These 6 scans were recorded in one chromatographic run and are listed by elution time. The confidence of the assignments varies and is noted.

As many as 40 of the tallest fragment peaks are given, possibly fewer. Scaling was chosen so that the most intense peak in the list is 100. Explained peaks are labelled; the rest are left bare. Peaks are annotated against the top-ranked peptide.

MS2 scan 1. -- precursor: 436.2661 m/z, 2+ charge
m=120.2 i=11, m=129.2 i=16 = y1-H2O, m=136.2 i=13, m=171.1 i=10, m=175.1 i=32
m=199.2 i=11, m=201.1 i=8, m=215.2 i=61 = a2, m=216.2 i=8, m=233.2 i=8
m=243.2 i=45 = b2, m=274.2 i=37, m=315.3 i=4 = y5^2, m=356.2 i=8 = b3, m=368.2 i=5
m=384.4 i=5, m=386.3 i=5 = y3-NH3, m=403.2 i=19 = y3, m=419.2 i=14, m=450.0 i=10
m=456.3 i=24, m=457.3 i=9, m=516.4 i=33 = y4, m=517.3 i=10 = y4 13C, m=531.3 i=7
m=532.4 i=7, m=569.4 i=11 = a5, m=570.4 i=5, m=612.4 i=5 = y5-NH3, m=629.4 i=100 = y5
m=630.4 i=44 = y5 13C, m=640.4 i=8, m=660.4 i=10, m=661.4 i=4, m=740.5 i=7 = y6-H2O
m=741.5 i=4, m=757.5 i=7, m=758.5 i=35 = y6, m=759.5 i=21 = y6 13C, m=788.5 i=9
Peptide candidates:
* (ac)-AELIQKK (very low)
* (ac)-AEILQKK (very low)
Precursor neutral mass: 870.518 Da

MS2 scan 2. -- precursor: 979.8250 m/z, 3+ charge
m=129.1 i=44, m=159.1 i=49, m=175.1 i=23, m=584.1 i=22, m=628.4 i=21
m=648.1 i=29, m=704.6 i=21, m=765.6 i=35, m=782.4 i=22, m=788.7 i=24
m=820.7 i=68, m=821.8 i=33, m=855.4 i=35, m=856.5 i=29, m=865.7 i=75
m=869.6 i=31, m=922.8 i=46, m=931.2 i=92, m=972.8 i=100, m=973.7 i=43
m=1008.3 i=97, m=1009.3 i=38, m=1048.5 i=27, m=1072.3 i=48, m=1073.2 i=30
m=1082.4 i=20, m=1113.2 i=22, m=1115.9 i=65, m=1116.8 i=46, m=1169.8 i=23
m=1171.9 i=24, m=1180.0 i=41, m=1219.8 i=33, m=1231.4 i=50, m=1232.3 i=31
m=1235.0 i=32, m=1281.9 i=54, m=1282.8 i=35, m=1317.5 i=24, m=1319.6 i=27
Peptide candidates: none found
Precursor neutral mass: 2936.453 Da

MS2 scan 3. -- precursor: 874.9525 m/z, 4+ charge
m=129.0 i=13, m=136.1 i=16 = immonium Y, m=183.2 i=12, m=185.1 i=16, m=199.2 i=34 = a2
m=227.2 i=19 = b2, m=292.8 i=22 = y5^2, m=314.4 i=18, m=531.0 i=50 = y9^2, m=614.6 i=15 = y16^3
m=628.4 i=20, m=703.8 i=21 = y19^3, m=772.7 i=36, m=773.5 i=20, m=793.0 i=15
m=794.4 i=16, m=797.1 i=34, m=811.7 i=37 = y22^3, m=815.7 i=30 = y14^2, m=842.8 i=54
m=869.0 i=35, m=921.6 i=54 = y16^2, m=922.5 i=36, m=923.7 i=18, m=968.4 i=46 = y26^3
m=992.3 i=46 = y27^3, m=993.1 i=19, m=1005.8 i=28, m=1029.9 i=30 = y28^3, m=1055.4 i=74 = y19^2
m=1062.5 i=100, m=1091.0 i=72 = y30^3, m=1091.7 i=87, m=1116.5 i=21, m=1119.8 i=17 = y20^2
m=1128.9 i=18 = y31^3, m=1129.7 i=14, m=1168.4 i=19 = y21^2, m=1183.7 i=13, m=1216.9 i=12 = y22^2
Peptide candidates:
* LLSPIASNRLPPEPGLPDSYGFDYPTDVGPRR (high)
Bonds covered: 13 of 31
Precursor neutral mass: 3495.781 Da
Order not shown by the fragments: S3-P4, S7-L10, P14-L16, P17-D18, S19-D23, Y24-D27, V28-R32

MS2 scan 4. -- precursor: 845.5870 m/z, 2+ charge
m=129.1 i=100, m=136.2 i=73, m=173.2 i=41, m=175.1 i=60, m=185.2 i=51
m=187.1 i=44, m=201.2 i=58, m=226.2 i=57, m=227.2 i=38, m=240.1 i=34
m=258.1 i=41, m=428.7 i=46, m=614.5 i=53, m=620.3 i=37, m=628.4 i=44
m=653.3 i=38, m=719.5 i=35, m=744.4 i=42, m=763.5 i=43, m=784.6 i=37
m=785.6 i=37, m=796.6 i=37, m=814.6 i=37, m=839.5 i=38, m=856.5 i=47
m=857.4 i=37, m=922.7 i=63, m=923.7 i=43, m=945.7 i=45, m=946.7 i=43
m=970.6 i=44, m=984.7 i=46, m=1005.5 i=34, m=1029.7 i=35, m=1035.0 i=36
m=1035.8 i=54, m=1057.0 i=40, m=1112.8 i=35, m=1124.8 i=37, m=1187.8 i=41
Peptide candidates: unknown
Precursor neutral mass: 1689.159 Da

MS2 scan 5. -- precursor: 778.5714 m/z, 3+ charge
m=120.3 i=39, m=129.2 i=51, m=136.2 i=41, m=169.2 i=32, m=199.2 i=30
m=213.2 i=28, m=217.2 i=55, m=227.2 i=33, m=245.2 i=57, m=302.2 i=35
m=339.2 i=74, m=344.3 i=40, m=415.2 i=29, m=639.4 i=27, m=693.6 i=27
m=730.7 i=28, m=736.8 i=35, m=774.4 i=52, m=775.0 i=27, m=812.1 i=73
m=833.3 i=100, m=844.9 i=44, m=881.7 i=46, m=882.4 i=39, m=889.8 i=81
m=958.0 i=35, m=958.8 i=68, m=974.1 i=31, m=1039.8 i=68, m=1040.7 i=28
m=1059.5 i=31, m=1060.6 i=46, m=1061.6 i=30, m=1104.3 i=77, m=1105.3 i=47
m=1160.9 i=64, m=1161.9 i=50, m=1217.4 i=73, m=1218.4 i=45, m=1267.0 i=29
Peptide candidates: no peptide assigned
Precursor neutral mass: 2332.692 Da

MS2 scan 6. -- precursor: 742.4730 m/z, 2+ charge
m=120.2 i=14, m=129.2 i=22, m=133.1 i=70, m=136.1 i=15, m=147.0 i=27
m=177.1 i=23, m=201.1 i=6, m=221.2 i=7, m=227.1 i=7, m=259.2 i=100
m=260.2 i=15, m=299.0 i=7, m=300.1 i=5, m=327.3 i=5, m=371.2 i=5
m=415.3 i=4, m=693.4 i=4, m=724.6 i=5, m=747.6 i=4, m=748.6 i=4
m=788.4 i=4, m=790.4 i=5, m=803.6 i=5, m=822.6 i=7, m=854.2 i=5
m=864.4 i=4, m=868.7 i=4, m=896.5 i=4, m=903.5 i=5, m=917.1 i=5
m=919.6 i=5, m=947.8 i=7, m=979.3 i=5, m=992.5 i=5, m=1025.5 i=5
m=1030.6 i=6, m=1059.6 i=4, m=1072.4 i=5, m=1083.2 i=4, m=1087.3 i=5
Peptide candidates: not identified
Precursor neutral mass: 1482.931 Da

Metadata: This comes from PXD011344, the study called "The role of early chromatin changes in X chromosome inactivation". This one is from Mus musculus. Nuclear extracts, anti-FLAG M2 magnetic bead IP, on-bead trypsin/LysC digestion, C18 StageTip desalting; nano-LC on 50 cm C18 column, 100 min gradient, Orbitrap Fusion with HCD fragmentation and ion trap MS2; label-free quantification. Conditions of this sample: strain: TX1072 female embryonic stem cell line or derived clone; material: embryonic stem cell nuclear extract; extract: anti-FLAG immunoprecipitation, on-bead digest. Digestion: trypsin. Fragment spectra were generated by HCD and measured on Orbitrap Fusion. Fragment tolerance: 0.5 m/z.